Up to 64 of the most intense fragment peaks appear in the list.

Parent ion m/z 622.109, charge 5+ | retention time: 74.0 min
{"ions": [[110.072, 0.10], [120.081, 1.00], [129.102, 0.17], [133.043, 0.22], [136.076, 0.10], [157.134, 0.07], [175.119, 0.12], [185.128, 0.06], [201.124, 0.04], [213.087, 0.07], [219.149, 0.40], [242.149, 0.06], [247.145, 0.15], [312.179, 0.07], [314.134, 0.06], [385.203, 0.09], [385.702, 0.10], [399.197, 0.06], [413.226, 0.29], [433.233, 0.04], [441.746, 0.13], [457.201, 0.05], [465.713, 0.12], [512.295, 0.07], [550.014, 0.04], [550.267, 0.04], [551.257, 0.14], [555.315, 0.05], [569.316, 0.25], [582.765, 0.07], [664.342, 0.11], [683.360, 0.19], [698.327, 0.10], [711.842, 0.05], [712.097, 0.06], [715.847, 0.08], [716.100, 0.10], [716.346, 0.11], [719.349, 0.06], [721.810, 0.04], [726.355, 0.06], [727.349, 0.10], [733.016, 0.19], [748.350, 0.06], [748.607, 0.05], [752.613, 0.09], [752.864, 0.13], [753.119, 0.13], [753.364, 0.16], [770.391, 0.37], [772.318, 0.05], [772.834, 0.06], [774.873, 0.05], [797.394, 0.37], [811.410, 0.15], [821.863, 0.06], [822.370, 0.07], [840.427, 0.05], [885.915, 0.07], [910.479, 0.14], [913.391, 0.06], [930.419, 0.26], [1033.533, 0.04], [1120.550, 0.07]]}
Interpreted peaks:
175.12  y1
312.18  y2
413.23  y3
512.30  y4
569.32  y5
683.36  y6
770.39  y7
385.70  y7(2+)
930.42  y8
465.71  y8(2+)
582.77  y10(2+)
721.81  y12(2+)
821.86  y14(2+)
885.92  y15(2+)
733.02  y19(3+)
247.15  b2
726.36  b6
797.39  b7
399.20  b7(2+)
910.48  b8
753.36  y7-NH3
913.39  y8-NH3
457.20  y8-NH3(2+)
219.15  a2
157.13  int(AL-CO)
185.13  int(AL)
201.12  int(VT)
213.09  int(PD)
314.13  int(PDT)
555.32  int(PDTLK)
110.07  imm H
120.08  imm F
133.04  imm C(cam)
136.08  imm Y
822.37  y14(2+) isotope
Match: VFLDHNALPDTLKVTYDSFC[Carbamidomethyl]SNGVTHR (prob. 99%)
Mods: carbamidomethylation on C20
Molecular formula: C137H208N38O43S
Monoisotopic mass: 3105.4978 Da
Share of listed intensity explained: 70%
Backbone bonds with an ion: 16 of 26
Residues whose order the peaks leave open: V1-F2, L3-N6, P9-L12, V14-T15, Y16-D17, S18-F19

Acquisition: Organism: Homo sapiens. The sample: extract: whole proteome; method: triplex SILAC (light/medium/heavy), basic reversed-phase fractionation, Q Exactive; silac mix: light DMSO, medium lenalidomide 1 uM, heavy lenalidomide 10 uM; fraction: 06. The digest was prepared with trypsin. These are HCD spectra.